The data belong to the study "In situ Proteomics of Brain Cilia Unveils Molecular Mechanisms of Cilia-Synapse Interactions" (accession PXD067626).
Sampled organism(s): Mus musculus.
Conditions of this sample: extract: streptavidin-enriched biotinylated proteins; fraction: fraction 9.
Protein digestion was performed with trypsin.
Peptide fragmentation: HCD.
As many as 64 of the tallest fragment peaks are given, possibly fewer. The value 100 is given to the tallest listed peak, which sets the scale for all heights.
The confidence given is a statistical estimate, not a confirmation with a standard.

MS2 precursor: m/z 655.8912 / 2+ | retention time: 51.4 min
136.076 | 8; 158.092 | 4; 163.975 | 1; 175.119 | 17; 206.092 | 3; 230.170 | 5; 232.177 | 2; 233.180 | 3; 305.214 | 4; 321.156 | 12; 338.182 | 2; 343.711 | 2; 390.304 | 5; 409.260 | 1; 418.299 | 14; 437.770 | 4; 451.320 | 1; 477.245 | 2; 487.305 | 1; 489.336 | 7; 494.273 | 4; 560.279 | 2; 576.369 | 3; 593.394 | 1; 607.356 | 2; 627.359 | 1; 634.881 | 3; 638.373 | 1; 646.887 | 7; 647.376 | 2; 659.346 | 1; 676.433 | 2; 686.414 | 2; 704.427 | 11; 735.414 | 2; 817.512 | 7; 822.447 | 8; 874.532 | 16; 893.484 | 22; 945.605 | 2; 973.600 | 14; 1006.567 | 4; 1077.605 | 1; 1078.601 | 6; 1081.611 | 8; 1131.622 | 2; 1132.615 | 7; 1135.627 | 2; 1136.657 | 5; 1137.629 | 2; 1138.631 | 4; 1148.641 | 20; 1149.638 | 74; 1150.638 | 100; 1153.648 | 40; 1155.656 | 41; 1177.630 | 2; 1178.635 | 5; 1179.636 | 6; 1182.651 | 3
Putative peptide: [+304.2071]-LASQLGVYR (99%)
PTMs: a TMTpro tag on the N-terminus | Formula: C53[13C]7H100N14[15N]2O16 | Theoretical neutral mass: 1309.7679 Da | Protein's organism: Mus musculus | Precursor neutral mass: 1309.768 Da | Order not shown by the fragments: none
Assignments:
mz,ion
175.119,y1
338.182,y2
494.273,y4
607.356,y5
735.414,y6
822.447,y7
893.484,y8
418.299,b1
489.336,b2
576.369,b3
704.427,b4
817.512,b5
874.532,b6
973.600,b7
1136.657,b8
158.092,y1-NH3
321.156,y2-NH3
477.245,y4-NH3
686.414,b4-H2O
390.304,a1
676.433,a4
945.605,a7
646.887,parent-H2O++
647.376,parent-NH3++
136.076,Imm-Y
305.214,tag ion